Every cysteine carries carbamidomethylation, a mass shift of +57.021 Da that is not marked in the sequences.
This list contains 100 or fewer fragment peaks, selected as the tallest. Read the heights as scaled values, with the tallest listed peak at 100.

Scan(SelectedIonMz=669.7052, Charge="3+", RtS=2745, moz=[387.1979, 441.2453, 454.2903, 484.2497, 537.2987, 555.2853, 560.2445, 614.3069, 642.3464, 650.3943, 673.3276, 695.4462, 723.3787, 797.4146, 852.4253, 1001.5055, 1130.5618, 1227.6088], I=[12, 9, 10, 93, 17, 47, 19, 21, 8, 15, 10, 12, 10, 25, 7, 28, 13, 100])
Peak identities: y3 = 387.1979, b5 = 441.2453, y4 = 484.2497, b6-NH3 = 537.2987, y5 = 555.2853, y11++ = 614.3069, b7-NH3 = 650.3943, y7 = 797.4146, y9 = 1001.5055, y10 = 1130.5618, y11 = 1227.6088
Peptide matches:
  NVGAVLILPEGFELAPPDR (prob. 90%)
Molecular formula: C92H147N23O27 | Precursor mass error: +5.0 ppm | Matched intensity: 83% | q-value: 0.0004 | Residues whose order the peaks leave open: N1-V5, G11-F12, E13-L14, P17-R19

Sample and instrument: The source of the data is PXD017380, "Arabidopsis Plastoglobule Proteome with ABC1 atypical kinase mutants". This sample is of Arabidopsis thaliana origin. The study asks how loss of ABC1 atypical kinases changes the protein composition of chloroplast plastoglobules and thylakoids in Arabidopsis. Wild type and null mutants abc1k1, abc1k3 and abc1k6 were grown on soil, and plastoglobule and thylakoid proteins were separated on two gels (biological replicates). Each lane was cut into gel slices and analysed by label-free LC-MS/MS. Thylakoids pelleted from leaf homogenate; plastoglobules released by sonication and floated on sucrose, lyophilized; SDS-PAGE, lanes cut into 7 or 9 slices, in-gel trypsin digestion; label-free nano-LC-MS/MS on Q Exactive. The sample: strain: Col-0; time: 2.5 weeks growth; medium: soil, 16 hour photoperiod. The digestion used trypsin. Mass spectrometer: Q Exactive.